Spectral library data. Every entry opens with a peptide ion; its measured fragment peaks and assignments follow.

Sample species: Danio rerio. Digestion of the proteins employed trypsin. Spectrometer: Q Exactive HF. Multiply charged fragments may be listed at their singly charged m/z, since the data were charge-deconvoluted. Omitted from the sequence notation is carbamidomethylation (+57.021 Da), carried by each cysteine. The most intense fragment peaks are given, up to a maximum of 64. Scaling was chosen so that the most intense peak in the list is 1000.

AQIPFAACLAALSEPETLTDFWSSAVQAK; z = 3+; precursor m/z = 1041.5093
147.113 = 152 "y(1)"; 157.133 = 221; 159.092 = 156 "imm. W"; 173.129 = 126;
175.119 = 236; 185.129 = 350; 185.166 = 141; 197.128 = 73;
199.108 = 74; 217.082 = 127; 218.151 = 137 "y(2)"; 226.119 = 81;
227.103 = 288; 233.128 = 161; 254.150 = 224 "int ALS-H2O"; 261.123 = 78;
272.161 = 197 "int ALS"; 284.127 = 69; 310.141 = 75 "int PET-H2O"; 328.152 = 217 "int PET";
346.210 = 97 "y(3)"; 383.191 = 113; 389.183 = 151; 445.281 = 109 "y(4)";
446.330 = 148; 516.315 = 70 "y(5)"; 544.244 = 89; 603.341 = 88 "y(6)";
613.387 = 275; 621.291 = 75; 657.309 = 72 "int PETLTD"; 690.377 = 327 "y(7)";
803.387 = 146; 804.370 = 68; 832.402 = 87; 840.406 = 151 "y(15)²⁺";
876.451 = 432 "y(8)"; 997.566 = 180; 1016.529 = 218; 1023.530 = 301 "y(9)";
1024.520 = 171; 1138.553 = 411 "y(10)"; 1144.573 = 155; 1233.557 = 71;
1239.604 = 927 "y(11)"; 1241.597 = 176; 1243.630 = 108; 1252.596 = 132;
1307.638 = 85; 1352.663 = 185 "y(12)"; 1353.686 = 368; 1391.707 = 81;
1397.728 = 93; 1453.715 = 264 "y(13)"; 1454.745 = 129; 1455.722 = 109;
1456.700 = 73; 1470.838 = 334; 1583.745 = 77; 1661.814 = 226 "y(15)-H2O";
1679.850 = 407 "y(15)"; 1680.833 = 1000; 1681.816 = 231; 2081.063 = 576
Confidence: 90%